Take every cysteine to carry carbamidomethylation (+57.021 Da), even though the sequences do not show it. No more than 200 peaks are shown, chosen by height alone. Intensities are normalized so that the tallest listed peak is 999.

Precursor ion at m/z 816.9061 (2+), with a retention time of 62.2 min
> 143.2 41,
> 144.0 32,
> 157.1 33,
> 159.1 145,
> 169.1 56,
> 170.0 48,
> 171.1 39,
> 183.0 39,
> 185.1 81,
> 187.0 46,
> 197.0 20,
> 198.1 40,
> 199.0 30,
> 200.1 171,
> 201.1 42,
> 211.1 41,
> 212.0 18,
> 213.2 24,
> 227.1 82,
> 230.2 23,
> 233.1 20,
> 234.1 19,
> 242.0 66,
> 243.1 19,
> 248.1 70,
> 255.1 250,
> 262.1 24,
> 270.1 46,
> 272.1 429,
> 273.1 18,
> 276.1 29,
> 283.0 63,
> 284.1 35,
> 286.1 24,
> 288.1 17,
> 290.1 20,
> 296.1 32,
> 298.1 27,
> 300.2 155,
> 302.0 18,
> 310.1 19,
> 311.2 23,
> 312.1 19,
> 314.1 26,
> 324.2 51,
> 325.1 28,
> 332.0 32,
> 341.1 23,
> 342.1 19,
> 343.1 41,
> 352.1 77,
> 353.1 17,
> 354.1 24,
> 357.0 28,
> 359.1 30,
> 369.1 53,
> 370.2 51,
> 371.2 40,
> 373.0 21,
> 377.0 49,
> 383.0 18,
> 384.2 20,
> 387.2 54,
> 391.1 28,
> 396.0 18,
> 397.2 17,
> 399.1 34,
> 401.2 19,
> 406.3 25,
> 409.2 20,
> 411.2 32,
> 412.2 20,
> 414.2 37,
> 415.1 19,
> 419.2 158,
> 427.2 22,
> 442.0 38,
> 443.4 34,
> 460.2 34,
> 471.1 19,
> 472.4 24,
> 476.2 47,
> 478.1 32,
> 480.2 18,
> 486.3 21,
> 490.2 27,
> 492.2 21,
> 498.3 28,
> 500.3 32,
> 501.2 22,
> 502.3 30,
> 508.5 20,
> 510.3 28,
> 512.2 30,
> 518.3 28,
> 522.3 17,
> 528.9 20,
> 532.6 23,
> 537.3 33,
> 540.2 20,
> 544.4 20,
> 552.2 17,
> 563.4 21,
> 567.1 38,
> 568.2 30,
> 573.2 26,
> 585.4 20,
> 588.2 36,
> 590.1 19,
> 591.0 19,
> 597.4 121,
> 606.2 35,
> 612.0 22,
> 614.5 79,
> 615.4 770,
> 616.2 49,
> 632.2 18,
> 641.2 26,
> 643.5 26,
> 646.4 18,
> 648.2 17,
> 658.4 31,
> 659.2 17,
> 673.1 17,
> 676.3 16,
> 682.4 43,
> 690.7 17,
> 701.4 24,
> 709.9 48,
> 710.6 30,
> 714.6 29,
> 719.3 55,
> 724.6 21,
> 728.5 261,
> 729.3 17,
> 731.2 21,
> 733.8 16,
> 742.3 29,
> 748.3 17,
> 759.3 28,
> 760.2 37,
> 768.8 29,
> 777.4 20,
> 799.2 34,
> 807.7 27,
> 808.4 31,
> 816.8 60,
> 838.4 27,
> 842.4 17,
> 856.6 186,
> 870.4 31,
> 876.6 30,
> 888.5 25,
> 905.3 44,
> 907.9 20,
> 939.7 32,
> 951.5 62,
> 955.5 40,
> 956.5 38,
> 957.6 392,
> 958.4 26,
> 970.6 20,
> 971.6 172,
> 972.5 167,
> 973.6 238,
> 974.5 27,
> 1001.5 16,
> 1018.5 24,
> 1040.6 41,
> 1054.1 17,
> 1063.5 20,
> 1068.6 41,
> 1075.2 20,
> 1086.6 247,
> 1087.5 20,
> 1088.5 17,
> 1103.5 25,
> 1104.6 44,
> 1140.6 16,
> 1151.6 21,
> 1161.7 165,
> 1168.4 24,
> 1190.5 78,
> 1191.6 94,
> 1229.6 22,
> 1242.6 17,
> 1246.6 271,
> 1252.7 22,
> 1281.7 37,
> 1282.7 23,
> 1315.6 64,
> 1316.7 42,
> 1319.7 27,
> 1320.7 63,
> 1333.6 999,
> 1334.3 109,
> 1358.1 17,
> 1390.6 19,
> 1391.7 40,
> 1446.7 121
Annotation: 185.1 y1, 419.2 y3, 518.3 y4, 615.4 y5, 728.5 y6, 856.6 y7, 957.6 y8, 1086.6 y9, 1246.6 y10, 1333.6 y11, 1446.7 y12, 300.2 b2, 387.2 b3, 777.4 b6, 905.3 b7, 1018.5 b8, 500.3 y4-H2O, 597.4 y5-H2O, 1229.6 y10-NH3, 1315.6 y11-H2O, 759.3 b6-H2O, 272.1 a2, 616.2 y5 13C, 958.4 y8 13C, 1087.5 y9 13C
Shortlist: {"WLSCETQLPVSFR[+10.0083]": 0.99}
Calculated mass: 1631.8005 Da | Share of listed intensity explained: 41% | Cleavages seen: 11 of 12 | Source protein: U5 small nuclear ribonucleoprotein 200 kDa helicase (SNRNP200, O75643) | Location: 1275-1287 | Protein's organism: Homo sapiens | Precursor neutral mass: 1631.798 Da | Order taken from the database: S11-F12

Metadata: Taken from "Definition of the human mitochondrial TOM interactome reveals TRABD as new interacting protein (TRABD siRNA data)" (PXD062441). Organism(s): Homo sapiens. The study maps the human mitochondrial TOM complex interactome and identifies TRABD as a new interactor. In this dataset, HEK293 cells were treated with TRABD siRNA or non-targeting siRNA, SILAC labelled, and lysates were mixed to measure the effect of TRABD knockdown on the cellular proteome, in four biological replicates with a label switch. SILAC-labelled HEK293 Flp-In T-REx cells, siRNA knockdown for 72 h, equal lysate amounts mixed, urea lysis, reduction/alkylation, tryptic in-solution digestion; Vanquish Neo UHPLC coupled to Orbitrap Ascend Tribrid. Recorded for this sample: strain: HEK293 Flp-In T-REx; material: whole cell lysate; medium: SILAC DMEM high glucose with 10% dialyzed FBS; time: 72 h after siRNA transfection; silac mix: TRABD siRNA versus non-targeting siRNA. Proteolysis: trypsin. Acquisition: HCD on Orbitrap Ascend. Low-resolution MS/MS; allow 0.5 m/z on fragment masses.